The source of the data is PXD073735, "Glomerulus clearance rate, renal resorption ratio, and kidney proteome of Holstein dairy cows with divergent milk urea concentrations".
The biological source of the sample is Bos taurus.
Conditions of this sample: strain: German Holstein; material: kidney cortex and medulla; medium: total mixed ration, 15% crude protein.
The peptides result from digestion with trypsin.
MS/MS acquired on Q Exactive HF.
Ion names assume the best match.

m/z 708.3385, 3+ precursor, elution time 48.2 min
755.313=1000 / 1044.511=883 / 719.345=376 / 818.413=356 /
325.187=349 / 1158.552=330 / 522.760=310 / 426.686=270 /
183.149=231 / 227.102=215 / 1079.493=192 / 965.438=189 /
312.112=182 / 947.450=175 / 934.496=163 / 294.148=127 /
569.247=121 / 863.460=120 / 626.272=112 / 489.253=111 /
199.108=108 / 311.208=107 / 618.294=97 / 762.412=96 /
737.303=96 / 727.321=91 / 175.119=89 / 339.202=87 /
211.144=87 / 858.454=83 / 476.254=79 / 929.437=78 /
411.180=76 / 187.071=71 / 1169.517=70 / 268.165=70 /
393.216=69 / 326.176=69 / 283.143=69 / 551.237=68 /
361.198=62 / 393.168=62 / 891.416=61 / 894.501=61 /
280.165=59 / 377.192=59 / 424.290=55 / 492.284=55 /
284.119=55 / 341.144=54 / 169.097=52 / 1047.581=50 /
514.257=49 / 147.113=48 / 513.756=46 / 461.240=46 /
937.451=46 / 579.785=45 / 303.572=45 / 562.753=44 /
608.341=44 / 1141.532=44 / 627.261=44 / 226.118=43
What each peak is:
175.119  y1 +R
361.198  y2 +W
489.253  y3 +Q
618.294  y4 +E
719.345  y5 +T
818.413  y6 +V
947.450  y7 +E
1044.511  y8 +P
522.760  y8^2
1158.552  y9 +N
579.785  y9^2
312.112  b2 +HC[+71.0371]
411.180  b3 +V
569.247  b5 +SA
626.272  b6 +G
755.313  b7 +E
426.686  b8^2 +P
965.438  b9 +I
1079.493  b10 +N
929.437  y7-H2O
513.756  y8-H2O^2
1141.532  y9-NH3
393.168  b3-H2O
551.237  b5-H2O
737.303  b7-H2O
284.119  a2
727.321  a7
937.451  a9
183.149  internal PI-CO
187.071  internal GE
199.108  internal EP-CO
211.144  internal PI
227.102  internal EP
325.187  internal PIN
341.144  internal NPE
514.257  y8-H2O^2 iso1
Candidates, best first: {"HC[+71.0371]VSAGEPINPEVTEQWR": "99%"}
Bond coverage: 15 of 17
Organism: Bos taurus
Precursor neutral mass: 2121.994 Da
Stretches of unproven order: H1-C2, S4-A5